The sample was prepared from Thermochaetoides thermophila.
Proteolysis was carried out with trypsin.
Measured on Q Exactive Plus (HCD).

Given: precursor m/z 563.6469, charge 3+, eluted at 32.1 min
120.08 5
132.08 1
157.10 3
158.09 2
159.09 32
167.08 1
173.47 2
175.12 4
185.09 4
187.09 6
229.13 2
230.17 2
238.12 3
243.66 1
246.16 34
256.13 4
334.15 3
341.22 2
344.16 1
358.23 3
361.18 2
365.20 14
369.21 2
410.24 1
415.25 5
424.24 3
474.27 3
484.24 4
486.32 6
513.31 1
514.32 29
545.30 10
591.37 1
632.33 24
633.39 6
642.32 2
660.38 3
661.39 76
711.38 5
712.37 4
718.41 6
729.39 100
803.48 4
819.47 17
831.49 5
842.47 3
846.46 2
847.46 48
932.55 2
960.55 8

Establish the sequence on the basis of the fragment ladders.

The precursor sits at m/z 563.6469 with charge 3+, so the neutral mass is 1687.919 Da.

The y ladder begins at 19.018 (water plus a proton) and is read from the C-terminus:
y1 175.12: +156.10 = R
y2 246.16: +71.04 = A
y3 361.18: +115.02 = D
y4 474.27: +113.09 = L/I
y5 545.30: +71.03 = A
y6 632.33: +87.03 = S
y7 729.39: +97.06 = P
y8 842.47: +113.08 = L/I
Final y -> MH+: 846.46 = a gap, not read here

b ions in order from the N-terminus, measured from a proton (1.007):
b1 358.23: +357.22 = Q with the terminal +229.16
b2 415.25: +57.02 = G
b3 514.32: +99.07 = V
b4 661.39: +147.07 = F
b5 847.46: +186.07 = W
b6 960.55: +113.09 = L/I

(tmt)-QGVFWIPSAIDAR, calculated mass 1687.925 Da, is the peptide that was matched. These steps cannot tell L from I.

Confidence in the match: 99%
Matched peaks:
y1: 175.12
y2: 246.16
y3: 361.18
y4: 474.27
y5: 545.30
y6: 632.33
y7: 729.39
y7++: 365.20
y8: 842.47
b1: 358.23
b2: 415.25
b3: 514.32
b4: 661.39
b5: 847.46
b6: 960.55
y1-NH3: 158.09
y2-NH3: 229.13
y3-NH3: 344.16
y7-H2O: 711.38
y7-NH3: 712.37
a3: 486.32
a4: 633.39
a5: 819.47
a6: 932.55
int. GV: 157.10
int. PS-H2O: 167.08
int. PS: 185.09
int. PSA-H2O: 238.12
int. PSA: 256.13
int. FW: 334.15
int. IPSA: 369.21
int. PSAID: 484.24
imm(F): 120.08
imm(W): 159.09
tag ion: 230.17